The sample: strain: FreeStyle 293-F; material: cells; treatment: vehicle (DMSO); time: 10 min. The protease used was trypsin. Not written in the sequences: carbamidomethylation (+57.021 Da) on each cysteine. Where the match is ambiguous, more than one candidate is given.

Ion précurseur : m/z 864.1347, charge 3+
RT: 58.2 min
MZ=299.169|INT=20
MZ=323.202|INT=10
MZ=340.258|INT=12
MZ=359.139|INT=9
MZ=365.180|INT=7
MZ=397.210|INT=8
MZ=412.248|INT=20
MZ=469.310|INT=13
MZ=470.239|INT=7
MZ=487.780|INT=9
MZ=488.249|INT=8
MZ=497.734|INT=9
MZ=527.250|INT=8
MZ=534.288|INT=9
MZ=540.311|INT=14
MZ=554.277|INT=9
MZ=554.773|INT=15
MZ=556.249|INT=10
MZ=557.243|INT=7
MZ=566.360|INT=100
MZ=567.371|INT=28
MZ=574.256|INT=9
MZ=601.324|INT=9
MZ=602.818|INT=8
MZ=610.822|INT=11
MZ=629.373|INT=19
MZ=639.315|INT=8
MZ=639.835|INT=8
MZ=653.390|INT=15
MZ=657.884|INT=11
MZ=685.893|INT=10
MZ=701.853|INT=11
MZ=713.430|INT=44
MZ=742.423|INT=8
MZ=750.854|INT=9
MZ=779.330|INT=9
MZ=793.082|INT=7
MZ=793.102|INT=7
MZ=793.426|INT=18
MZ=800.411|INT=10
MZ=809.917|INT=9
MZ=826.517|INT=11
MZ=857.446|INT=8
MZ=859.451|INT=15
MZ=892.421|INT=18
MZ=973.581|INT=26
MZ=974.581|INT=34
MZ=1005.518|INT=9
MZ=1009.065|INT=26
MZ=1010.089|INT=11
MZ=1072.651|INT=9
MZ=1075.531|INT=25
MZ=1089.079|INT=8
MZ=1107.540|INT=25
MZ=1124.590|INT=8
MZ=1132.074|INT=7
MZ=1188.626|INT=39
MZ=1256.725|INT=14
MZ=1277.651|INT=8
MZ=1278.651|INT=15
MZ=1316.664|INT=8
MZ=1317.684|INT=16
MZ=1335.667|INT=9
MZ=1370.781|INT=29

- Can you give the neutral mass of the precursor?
  With 1.00728 as the proton mass, (m/z − 1.00728) × 3 = 2589.382 Da.

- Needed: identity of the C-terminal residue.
  That is lysine (K).

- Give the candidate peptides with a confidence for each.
  SKPTCPPPELLGGPSVFIFPPKPK (confidence 99%)

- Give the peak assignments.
  566.360,y5
713.430,y6
1370.781,y13
973.581,y8
1009.065,y19²⁺
1107.540,b10
1256.725,y11
469.310,y4
610.822,b11²⁺
826.517,y7
556.249,b5-H2O
685.893,y13²⁺
800.411,b16-H2O²⁺
359.139,internal PTC
574.256,b5
534.288,internal PPPEL
1072.651,y9
497.734,b9²⁺
554.277,b10²⁺
397.210,b4-NH3
1316.664,b13-H2O
742.423,y14²⁺
1277.651,b12
1089.079,y20²⁺
557.243,b5-NH3

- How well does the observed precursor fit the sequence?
  Calculation gives m/z 864.1416, hence an error of -8.0 ppm.

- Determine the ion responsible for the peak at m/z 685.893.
  It is y13²⁺ at m/z 685.893: the last 13 residues (GGPSVFIFPPKPK), charge 2+.

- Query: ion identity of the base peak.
  It is y5 at m/z 566.360: the last 5 residues (PPKPK), charge 1+.

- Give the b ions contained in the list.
  b5, b9, b10, b11 and b12.